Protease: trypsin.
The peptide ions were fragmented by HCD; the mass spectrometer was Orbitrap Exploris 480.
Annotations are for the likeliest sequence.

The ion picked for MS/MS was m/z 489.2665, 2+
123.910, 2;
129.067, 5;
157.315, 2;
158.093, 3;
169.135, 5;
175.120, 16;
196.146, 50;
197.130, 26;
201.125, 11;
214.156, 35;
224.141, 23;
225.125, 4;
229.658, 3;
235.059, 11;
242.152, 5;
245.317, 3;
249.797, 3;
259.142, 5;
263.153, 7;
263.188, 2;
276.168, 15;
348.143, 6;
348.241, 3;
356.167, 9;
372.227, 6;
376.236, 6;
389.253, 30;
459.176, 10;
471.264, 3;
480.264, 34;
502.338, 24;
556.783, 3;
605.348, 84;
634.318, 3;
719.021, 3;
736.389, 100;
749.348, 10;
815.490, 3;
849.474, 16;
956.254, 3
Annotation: 175.120 is y(1)+ +R; 276.168 is y(2)+ +T; 389.253 is y(3)+ +L; 502.338 is y(4)+ +L; 605.348 is y(5)+ +C; 736.389 is y(6)+ +M; 849.474 is y(7)+ +L; 242.152 is b(2)+ +QL; 158.093 is y(1)-NH3+; 259.142 is y(2)-NH3+; 372.227 is y(3)-NH3+; 224.141 is b(2)-H2O+; 225.125 is b(2)-NH3+; 356.167 is b(3)-NH3+; 459.176 is b(4)-NH3+; 214.156 is a(2)+; 480.264 is p-H2O++; 235.059 is int(MC); 348.143 is int(LMC)
Putative peptide: QLMCLLTR
Probability: 99%
Mods: none
Theoretical neutral mass: 976.5198 Da
Intensity explained: 74%
Cleavages seen: 7 of 7
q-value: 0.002